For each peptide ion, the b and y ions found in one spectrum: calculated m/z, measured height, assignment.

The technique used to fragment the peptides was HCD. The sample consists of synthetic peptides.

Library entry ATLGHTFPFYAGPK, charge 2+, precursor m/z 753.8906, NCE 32
mass_to_charge=147.113 | I=1278 | assignment=y1; mass_to_charge=173.092 | I=1265 | assignment=b2; mass_to_charge=244.166 | I=4004 | assignment=y2; mass_to_charge=301.187 | I=5751 | assignment=y3; mass_to_charge=343.198 | I=234 | assignment=b4; mass_to_charge=372.224 | I=3213 | assignment=y4; mass_to_charge=480.257 | I=2380 | assignment=b5; mass_to_charge=535.287 | I=2240 | assignment=y5; mass_to_charge=581.304 | I=1795 | assignment=b6; mass_to_charge=582.795 | I=3230 | assignment=y10²⁺;
mass_to_charge=611.306 | I=1474 | assignment=y11²⁺; mass_to_charge=667.848 | I=1341 | assignment=y12²⁺; mass_to_charge=682.356 | I=1380 | assignment=y6; mass_to_charge=718.372 | I=809 | assignment=y13²⁺; mass_to_charge=728.373 | I=1278 | assignment=b7; mass_to_charge=779.409 | I=9999 | assignment=y7; mass_to_charge=926.477 | I=8476 | assignment=y8; mass_to_charge=972.494 | I=641 | assignment=b9; mass_to_charge=1027.525 | I=9052 | assignment=y9; mass_to_charge=1135.557 | I=648 | assignment=b10;
mass_to_charge=1164.584 | I=1673 | assignment=y10; mass_to_charge=1206.594 | I=518 | assignment=b11; mass_to_charge=1221.605 | I=2311 | assignment=y11; mass_to_charge=1263.616 | I=540 | assignment=b12; mass_to_charge=1334.689 | I=649 | assignment=y12

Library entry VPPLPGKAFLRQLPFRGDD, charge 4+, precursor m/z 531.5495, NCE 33
mass_to_charge=134.045 | I=1894 | assignment=y1; mass_to_charge=197.128 | I=1893 | assignment=b2; mass_to_charge=353.661 | I=600 | assignment=y6²⁺; mass_to_charge=572.978 | I=6567 | assignment=y15³⁺; mass_to_charge=608.825 | I=367 | assignment=y10²⁺; mass_to_charge=610.672 | I=1061 | assignment=y16³⁺; mass_to_charge=643.023 | I=2619 | assignment=y17³⁺; mass_to_charge=675.374 | I=6376 | assignment=y18³⁺; mass_to_charge=682.359 | I=2231 | assignment=y11²⁺; mass_to_charge=706.315 | I=1319 | assignment=y6;
mass_to_charge=717.878 | I=3274 | assignment=y12²⁺; mass_to_charge=810.436 | I=1144 | assignment=y14²⁺; mass_to_charge=858.963 | I=9999 | assignment=y15²⁺; mass_to_charge=915.505 | I=499 | assignment=y16²⁺; mass_to_charge=964.031 | I=502 | assignment=y17²⁺

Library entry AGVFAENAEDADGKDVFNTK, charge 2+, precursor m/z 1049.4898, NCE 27
mass_to_charge=147.113 | I=2810 | assignment=y1; mass_to_charge=228.134 | I=8476 | assignment=b3; mass_to_charge=248.160 | I=5620 | assignment=y2; mass_to_charge=362.203 | I=9052 | assignment=y3; mass_to_charge=375.203 | I=6030 | assignment=b4; mass_to_charge=446.240 | I=5810 | assignment=b5; mass_to_charge=509.272 | I=9999 | assignment=y4; mass_to_charge=575.282 | I=5366 | assignment=b6; mass_to_charge=608.340 | I=6489 | assignment=y5; mass_to_charge=689.325 | I=2644 | assignment=b7;
mass_to_charge=723.367 | I=5004 | assignment=y6; mass_to_charge=760.362 | I=3730 | assignment=b8; mass_to_charge=762.352 | I=3259 | assignment=y14²⁺; mass_to_charge=826.874 | I=3288 | assignment=y15²⁺; mass_to_charge=862.392 | I=4406 | assignment=y16²⁺; mass_to_charge=889.405 | I=2239 | assignment=b9; mass_to_charge=908.484 | I=9726 | assignment=y8; mass_to_charge=935.926 | I=9355 | assignment=y17²⁺; mass_to_charge=976.437 | I=1905 | assignment=b19²⁺; mass_to_charge=985.461 | I=3318 | assignment=y18²⁺;
mass_to_charge=1004.432 | I=4177 | assignment=b10; mass_to_charge=1023.511 | I=4365 | assignment=y9; mass_to_charge=1094.548 | I=8246 | assignment=y10; mass_to_charge=1190.496 | I=2639 | assignment=b12; mass_to_charge=1209.575 | I=6606 | assignment=y11; mass_to_charge=1338.617 | I=7846 | assignment=y12; mass_to_charge=1409.654 | I=5995 | assignment=y13; mass_to_charge=1490.639 | I=2334 | assignment=b15; mass_to_charge=1523.697 | I=6879 | assignment=y14; mass_to_charge=1589.708 | I=2281 | assignment=b16;
mass_to_charge=1652.740 | I=4436 | assignment=y15; mass_to_charge=1723.777 | I=1566 | assignment=y16

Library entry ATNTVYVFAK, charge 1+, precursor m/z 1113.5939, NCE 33
mass_to_charge=218.150 | I=4025 | assignment=y2; mass_to_charge=365.218 | I=9726 | assignment=y3; mass_to_charge=388.183 | I=6860 | assignment=b4; mass_to_charge=464.287 | I=9999 | assignment=y4; mass_to_charge=487.251 | I=7245 | assignment=b5; mass_to_charge=627.350 | I=9389 | assignment=y5; mass_to_charge=650.314 | I=6620 | assignment=b6

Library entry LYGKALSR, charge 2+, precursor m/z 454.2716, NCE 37
mass_to_charge=175.119 | I=1154 | assignment=y1; mass_to_charge=262.151 | I=601 | assignment=y2; mass_to_charge=277.155 | I=539 | assignment=b2; mass_to_charge=287.687 | I=774 | assignment=y5²⁺; mass_to_charge=316.198 | I=1421 | assignment=y6²⁺; mass_to_charge=334.176 | I=125 | assignment=b3; mass_to_charge=375.235 | I=1368 | assignment=y3; mass_to_charge=397.730 | I=2846 | assignment=y7²⁺; mass_to_charge=446.272 | I=5493 | assignment=y4; mass_to_charge=462.271 | I=26 | assignment=b4;
mass_to_charge=533.308 | I=218 | assignment=b5; mass_to_charge=574.367 | I=1188 | assignment=y5; mass_to_charge=631.389 | I=9999 | assignment=y6; mass_to_charge=733.424 | I=13 | assignment=b7; mass_to_charge=794.452 | I=2348 | assignment=y7

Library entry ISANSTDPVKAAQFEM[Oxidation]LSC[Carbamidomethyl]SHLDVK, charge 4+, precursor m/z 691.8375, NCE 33
mass_to_charge=147.113 | I=5039 | assignment=y1; mass_to_charge=201.123 | I=6181 | assignment=b2; mass_to_charge=246.181 | I=9999 | assignment=y2; mass_to_charge=272.160 | I=644 | assignment=b3; mass_to_charge=361.208 | I=2265 | assignment=y3; mass_to_charge=386.203 | I=1037 | assignment=b4; mass_to_charge=429.711 | I=608 | assignment=y7²⁺; mass_to_charge=473.227 | I=1720 | assignment=y8²⁺; mass_to_charge=474.292 | I=1484 | assignment=y4; mass_to_charge=529.769 | I=543 | assignment=y9²⁺;
mass_to_charge=578.304 | I=614 | assignment=b12²⁺; mass_to_charge=603.286 | I=1217 | assignment=y10²⁺; mass_to_charge=611.351 | I=1333 | assignment=y5; mass_to_charge=627.306 | I=777 | assignment=y16³⁺; mass_to_charge=642.333 | I=954 | assignment=b13²⁺; mass_to_charge=689.310 | I=820 | assignment=b7; mass_to_charge=698.383 | I=2041 | assignment=y6; mass_to_charge=741.342 | I=1128 | assignment=y12²⁺; mass_to_charge=793.716 | I=910 | assignment=y21³⁺; mass_to_charge=805.371 | I=751 | assignment=y13²⁺;
mass_to_charge=831.730 | I=1144 | assignment=y22³⁺; mass_to_charge=858.414 | I=3706 | assignment=y7; mass_to_charge=876.408 | I=929 | assignment=y15²⁺; mass_to_charge=885.431 | I=1636 | assignment=b9; mass_to_charge=940.456 | I=1471 | assignment=y16²⁺; mass_to_charge=945.446 | I=6484 | assignment=y8; mass_to_charge=1038.516 | I=2964 | assignment=y18²⁺; mass_to_charge=1058.530 | I=3813 | assignment=y9; mass_to_charge=1205.565 | I=1786 | assignment=y10

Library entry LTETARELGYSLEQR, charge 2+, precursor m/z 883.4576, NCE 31
mass_to_charge=175.119 | I=4138 | assignment=y1; mass_to_charge=215.139 | I=1293 | assignment=b2; mass_to_charge=303.178 | I=9999 | assignment=y2; mass_to_charge=432.220 | I=383 | assignment=y3; mass_to_charge=545.304 | I=359 | assignment=y4; mass_to_charge=611.309 | I=363 | assignment=b11²⁺; mass_to_charge=632.336 | I=1038 | assignment=y5; mass_to_charge=672.367 | I=830 | assignment=b6; mass_to_charge=711.870 | I=4790 | assignment=y12²⁺; mass_to_charge=795.400 | I=680 | assignment=y6;
mass_to_charge=796.402 | I=496 | assignment=b14²⁺; mass_to_charge=801.410 | I=908 | assignment=b7; mass_to_charge=826.916 | I=408 | assignment=y14²⁺; mass_to_charge=852.421 | I=3579 | assignment=y7; mass_to_charge=914.494 | I=611 | assignment=b8; mass_to_charge=965.505 | I=2396 | assignment=y8; mass_to_charge=971.516 | I=600 | assignment=b9; mass_to_charge=1094.548 | I=1892 | assignment=y9; mass_to_charge=1134.579 | I=1035 | assignment=b10; mass_to_charge=1221.611 | I=901 | assignment=b11;
mass_to_charge=1334.695 | I=615 | assignment=b12; mass_to_charge=1463.738 | I=5444 | assignment=b13; mass_to_charge=1591.796 | I=1337 | assignment=b14

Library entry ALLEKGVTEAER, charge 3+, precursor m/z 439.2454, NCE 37
mass_to_charge=175.119 | I=3557 | assignment=y1; mass_to_charge=185.128 | I=2314 | assignment=b2; mass_to_charge=188.103 | I=47 | assignment=y3²⁺; mass_to_charge=278.179 | I=43 | assignment=b5²⁺; mass_to_charge=298.213 | I=187 | assignment=b3; mass_to_charge=303.148 | I=69 | assignment=y5²⁺; mass_to_charge=304.162 | I=686 | assignment=y2; mass_to_charge=352.682 | I=20 | assignment=y6²⁺; mass_to_charge=356.224 | I=70 | assignment=b7²⁺; mass_to_charge=375.199 | I=4023 | assignment=y3;
mass_to_charge=427.255 | I=100 | assignment=b4; mass_to_charge=445.241 | I=2688 | assignment=y8²⁺; mass_to_charge=504.241 | I=2462 | assignment=y4; mass_to_charge=509.762 | I=257 | assignment=y9²⁺; mass_to_charge=555.350 | I=53 | assignment=b5; mass_to_charge=566.304 | I=234 | assignment=y10²⁺; mass_to_charge=605.289 | I=5297 | assignment=y5; mass_to_charge=612.372 | I=243 | assignment=b6; mass_to_charge=622.846 | I=29 | assignment=y11²⁺; mass_to_charge=704.357 | I=1597 | assignment=y6;
mass_to_charge=711.440 | I=54 | assignment=b7; mass_to_charge=761.379 | I=9999 | assignment=y7; mass_to_charge=889.474 | I=2358 | assignment=y8; mass_to_charge=1018.516 | I=617 | assignment=y9; mass_to_charge=1131.600 | I=21 | assignment=y10

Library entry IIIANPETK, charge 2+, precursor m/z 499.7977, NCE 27
mass_to_charge=147.113 | I=57 | assignment=y1; mass_to_charge=227.175 | I=3833 | assignment=b2; mass_to_charge=248.160 | I=259 | assignment=y2; mass_to_charge=294.653 | I=16 | assignment=y5²⁺; mass_to_charge=340.259 | I=346 | assignment=b3; mass_to_charge=377.203 | I=25 | assignment=y3; mass_to_charge=386.714 | I=471 | assignment=y7²⁺; mass_to_charge=411.297 | I=84 | assignment=b4; mass_to_charge=443.256 | I=203 | assignment=y8²⁺; mass_to_charge=474.256 | I=1210 | assignment=y4;
mass_to_charge=525.340 | I=41 | assignment=b5; mass_to_charge=588.299 | I=928 | assignment=y5; mass_to_charge=659.336 | I=2776 | assignment=y6; mass_to_charge=751.435 | I=9 | assignment=b7; mass_to_charge=772.420 | I=9999 | assignment=y7; mass_to_charge=885.504 | I=814 | assignment=y8

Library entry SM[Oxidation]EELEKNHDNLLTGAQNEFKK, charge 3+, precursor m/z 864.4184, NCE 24
mass_to_charge=147.113 | I=269 | assignment=y1; mass_to_charge=235.075 | I=522 | assignment=b2; mass_to_charge=275.208 | I=221 | assignment=y2; mass_to_charge=364.117 | I=222 | assignment=b3; mass_to_charge=493.160 | I=312 | assignment=b4; mass_to_charge=615.259 | I=324 | assignment=b10²⁺; mass_to_charge=672.280 | I=732 | assignment=b11²⁺; mass_to_charge=681.872 | I=254 | assignment=y12²⁺; mass_to_charge=728.822 | I=1494 | assignment=b12²⁺; mass_to_charge=735.287 | I=211 | assignment=b6;
mass_to_charge=739.386 | I=368 | assignment=y13²⁺; mass_to_charge=785.364 | I=1697 | assignment=b13²⁺; mass_to_charge=835.888 | I=1001 | assignment=b14²⁺; mass_to_charge=864.937 | I=9999 | assignment=y15²⁺; mass_to_charge=921.479 | I=857 | assignment=y8; mass_to_charge=928.984 | I=215 | assignment=y16²⁺; mass_to_charge=993.506 | I=216 | assignment=y17²⁺; mass_to_charge=1022.527 | I=1720 | assignment=y9; mass_to_charge=1050.048 | I=390 | assignment=y18²⁺; mass_to_charge=1085.490 | I=356 | assignment=b19²⁺;
mass_to_charge=1114.569 | I=309 | assignment=y19²⁺; mass_to_charge=1135.611 | I=727 | assignment=y10; mass_to_charge=1159.024 | I=497 | assignment=b20²⁺; mass_to_charge=1179.090 | I=837 | assignment=y20²⁺; mass_to_charge=1223.071 | I=429 | assignment=b21²⁺